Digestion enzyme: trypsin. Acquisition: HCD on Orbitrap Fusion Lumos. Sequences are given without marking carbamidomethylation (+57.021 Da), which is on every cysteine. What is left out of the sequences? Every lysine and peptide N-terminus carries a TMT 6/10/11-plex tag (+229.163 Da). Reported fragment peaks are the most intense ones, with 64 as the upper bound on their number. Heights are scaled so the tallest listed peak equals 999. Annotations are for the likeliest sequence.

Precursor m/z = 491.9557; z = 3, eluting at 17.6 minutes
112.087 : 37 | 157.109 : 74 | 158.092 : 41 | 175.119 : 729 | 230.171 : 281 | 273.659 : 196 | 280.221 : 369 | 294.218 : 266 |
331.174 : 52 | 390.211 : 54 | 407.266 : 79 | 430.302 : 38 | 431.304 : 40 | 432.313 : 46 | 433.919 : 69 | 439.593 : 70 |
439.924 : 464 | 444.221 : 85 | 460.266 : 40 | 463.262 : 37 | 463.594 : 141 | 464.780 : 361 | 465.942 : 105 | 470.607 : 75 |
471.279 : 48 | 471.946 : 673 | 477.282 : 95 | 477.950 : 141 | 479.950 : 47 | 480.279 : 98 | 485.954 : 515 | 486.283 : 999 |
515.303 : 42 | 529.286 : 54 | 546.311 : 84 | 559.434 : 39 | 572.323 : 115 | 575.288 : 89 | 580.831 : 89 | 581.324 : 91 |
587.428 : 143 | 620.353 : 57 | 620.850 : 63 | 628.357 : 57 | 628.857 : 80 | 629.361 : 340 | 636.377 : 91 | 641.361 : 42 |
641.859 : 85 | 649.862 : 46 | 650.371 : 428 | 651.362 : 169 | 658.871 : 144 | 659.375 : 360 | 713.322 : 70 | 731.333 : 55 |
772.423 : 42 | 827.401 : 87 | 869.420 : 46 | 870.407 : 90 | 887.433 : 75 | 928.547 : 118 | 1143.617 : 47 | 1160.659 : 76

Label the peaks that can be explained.
112.087 [immonium R-NH3]; 157.109 [y_1-H2O]; 158.092 [y_1-NH3]; 175.119 [y_1]; 230.171 [intact tag]; 273.659 [y_4^2]; 294.218 [b_1^2]; 331.174 [y_5^2]; 407.266 [b_3^2]; 444.221 [y_7^2]; 464.780 [b_4^2]; 485.954 [p-H2O^3]; 486.283 [p-NH3^3]; 515.303 [b_5^2]; 529.286 [y_4-NH3]; 546.311 [y_4]; 559.434 [a_1]; 572.323 [b_6^2]; 587.428 [b_1]; 641.859 [b_7-NH3^2]; 650.371 [b_7^2]; 713.322 [internal PEDTNR]; 869.420 [y_7-H2O]; 870.407 [y_7-NH3]; 887.433 [y_7]; 928.547 [b_4]

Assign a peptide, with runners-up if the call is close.
KPEDTNRR
Chance of being right: 0.99

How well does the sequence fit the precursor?
Calculated m/z: 491.9561; error: -0.8 ppm.

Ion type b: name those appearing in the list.
b1, b3, b4, b5, b6 and b7.